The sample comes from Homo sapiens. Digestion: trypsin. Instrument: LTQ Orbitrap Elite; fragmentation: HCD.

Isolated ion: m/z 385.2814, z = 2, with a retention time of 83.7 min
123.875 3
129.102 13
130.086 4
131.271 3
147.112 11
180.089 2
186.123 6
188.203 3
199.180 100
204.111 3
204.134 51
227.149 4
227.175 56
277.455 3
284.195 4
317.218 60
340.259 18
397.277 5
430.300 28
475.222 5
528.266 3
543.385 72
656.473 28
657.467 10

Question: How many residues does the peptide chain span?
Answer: 7 residues long.

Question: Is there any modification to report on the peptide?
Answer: No, none to report.

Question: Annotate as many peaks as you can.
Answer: y1-H2O (129.10), y1-NH3 (130.09), y1 (147.11), y2-H2O (186.12), a2 (199.18), y2 (204.13), b2 (227.18), internal-LLG (284.20), y3 (317.22), b3 (340.26), internal-LLLG (397.28), y4 (430.30), y5 (543.39), y6 (656.47)

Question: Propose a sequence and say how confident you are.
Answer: {"IILLLGK": "near certain, 99%"}

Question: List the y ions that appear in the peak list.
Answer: y1, y2, y3, y4, y5 and y6.